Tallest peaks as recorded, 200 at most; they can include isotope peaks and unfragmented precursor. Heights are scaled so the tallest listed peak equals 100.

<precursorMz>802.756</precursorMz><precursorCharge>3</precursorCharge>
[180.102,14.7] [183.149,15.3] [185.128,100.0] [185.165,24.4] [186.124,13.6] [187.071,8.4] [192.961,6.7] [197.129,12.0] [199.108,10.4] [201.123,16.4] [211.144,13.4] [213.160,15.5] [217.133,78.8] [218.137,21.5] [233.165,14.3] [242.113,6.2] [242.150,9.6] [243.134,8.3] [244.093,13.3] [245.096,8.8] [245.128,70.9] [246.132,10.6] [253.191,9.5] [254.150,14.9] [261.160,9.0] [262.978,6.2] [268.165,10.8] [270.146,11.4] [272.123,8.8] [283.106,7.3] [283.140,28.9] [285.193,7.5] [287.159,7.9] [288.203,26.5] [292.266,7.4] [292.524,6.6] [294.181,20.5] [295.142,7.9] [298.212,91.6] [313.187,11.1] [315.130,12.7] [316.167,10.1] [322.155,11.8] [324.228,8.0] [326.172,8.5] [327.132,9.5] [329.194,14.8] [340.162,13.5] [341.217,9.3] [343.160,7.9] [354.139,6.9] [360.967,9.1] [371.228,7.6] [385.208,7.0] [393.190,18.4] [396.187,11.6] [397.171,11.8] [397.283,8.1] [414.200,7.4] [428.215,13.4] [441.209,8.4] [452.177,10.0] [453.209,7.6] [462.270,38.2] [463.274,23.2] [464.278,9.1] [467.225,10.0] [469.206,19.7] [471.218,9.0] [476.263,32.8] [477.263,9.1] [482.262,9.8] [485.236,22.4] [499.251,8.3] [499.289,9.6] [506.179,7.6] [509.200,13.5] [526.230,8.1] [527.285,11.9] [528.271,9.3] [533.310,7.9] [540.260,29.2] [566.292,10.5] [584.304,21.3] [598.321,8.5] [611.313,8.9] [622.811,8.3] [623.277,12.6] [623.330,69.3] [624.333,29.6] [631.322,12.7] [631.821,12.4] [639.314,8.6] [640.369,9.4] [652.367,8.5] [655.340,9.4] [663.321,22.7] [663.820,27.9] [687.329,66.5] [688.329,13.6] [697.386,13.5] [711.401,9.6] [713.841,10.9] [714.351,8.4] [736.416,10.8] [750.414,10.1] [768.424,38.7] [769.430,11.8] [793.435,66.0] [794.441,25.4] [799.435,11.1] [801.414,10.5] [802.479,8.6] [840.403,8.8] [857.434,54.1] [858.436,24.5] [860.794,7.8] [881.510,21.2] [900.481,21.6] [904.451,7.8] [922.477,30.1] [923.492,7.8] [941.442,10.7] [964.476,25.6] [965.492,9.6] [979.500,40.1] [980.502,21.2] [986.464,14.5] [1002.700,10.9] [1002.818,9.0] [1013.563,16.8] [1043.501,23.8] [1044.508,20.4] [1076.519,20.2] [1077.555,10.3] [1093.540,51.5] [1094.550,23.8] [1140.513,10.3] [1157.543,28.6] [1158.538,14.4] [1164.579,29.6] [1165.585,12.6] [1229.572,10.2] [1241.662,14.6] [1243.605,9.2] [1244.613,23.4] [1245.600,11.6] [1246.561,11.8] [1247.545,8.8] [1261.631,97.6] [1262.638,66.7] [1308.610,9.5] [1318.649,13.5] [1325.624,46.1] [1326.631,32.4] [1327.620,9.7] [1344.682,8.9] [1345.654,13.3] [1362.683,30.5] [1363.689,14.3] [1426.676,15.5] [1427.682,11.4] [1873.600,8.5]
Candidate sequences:
1. AILVGDAAGLVTPANGEGIFFAM[Oxidation]R (prob. 0.99)
Mods: oxidation on M23 | Elemental formula: C108H172N28O32S | Monoisotopic mass: 2405.2413 Da | Share of listed intensity explained: 56% | Cleavages seen: 16 of 23 | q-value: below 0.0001 | Taxon: Chlorobaculum tepidum
Fragment matches: 322.155 -> y2+; 393.190 -> y3+; 540.260 -> y4+; 687.329 -> y5+; 857.434 -> y7+; 1043.501 -> y9+; 1157.543 -> y10+; 1325.624 -> y12+; 663.321 -> y12++; 1426.676 -> y13+; 713.841 -> y13++; 185.128 -> b2+; 298.212 -> b3+; 397.283 -> b4+; 640.369 -> b7+; 711.401 -> b8+; 768.424 -> b9+; 881.510 -> b10+; 329.194 -> y3-CH4SO+; 476.263 -> y4-CH4SO+; 623.330 -> y5-CH4SO+; 736.416 -> y6-CH4SO+; 793.435 -> y7-CH4SO+; 840.403 -> y7-NH3+; 922.477 -> y8-CH4SO+; 979.500 -> y9-CH4SO+; 1093.540 -> y10-CH4SO+; 1140.513 -> y10-NH3+; 1164.579 -> y11-CH4SO+; 1261.631 -> y12-CH4SO+; 1308.610 -> y12-NH3+; 631.322 -> y12-CH4SO++; 1362.683 -> y13-CH4SO+; 750.414 -> b9-H2O+; 242.150 -> internal AGL; 244.093 -> internal GDA; 270.146 -> internal TPA; 272.123 -> internal VGD; 283.140 -> internal PAN; 313.187 -> internal AAGL; 315.130 -> internal GDAA; 340.162 -> internal PANG; 341.217 -> internal AGLV; 343.160 -> internal VGDA; 371.228 -> internal GLVT; 385.208 -> internal LVGD; 469.206 -> internal PANGE; 526.230 -> internal PANGEG; 477.263 -> y4-CH4SO+ isotope; 624.333 -> y5-CH4SO+ isotope; 631.821 -> y12-CH4SO++ isotope; 663.820 -> y12++ isotope; 688.329 -> y5+ isotope; 769.430 -> b9+ isotope; 794.441 -> y7-CH4SO+ isotope; 858.436 -> y7+ isotope; 980.502 -> y9-CH4SO+ isotope; 1044.508 -> y9+ isotope; 1094.550 -> y10-CH4SO+ isotope; 1158.538 -> y10+ isotope; 1165.585 -> y11-CH4SO+ isotope; 1262.638 -> y12-CH4SO+ isotope; 1326.631 -> y12+ isotope; 1363.689 -> y13-CH4SO+ isotope; 1427.682 -> y13+ isotope

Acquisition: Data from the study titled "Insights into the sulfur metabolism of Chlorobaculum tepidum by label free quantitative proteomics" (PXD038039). Biological source: Chlorobaculum tepidum TLS. Conditions of this sample: material: whole cell lysate; time: 40 hours post incubation. Proteolytic enzyme: trypsin. Peptide fragmentation: HCD.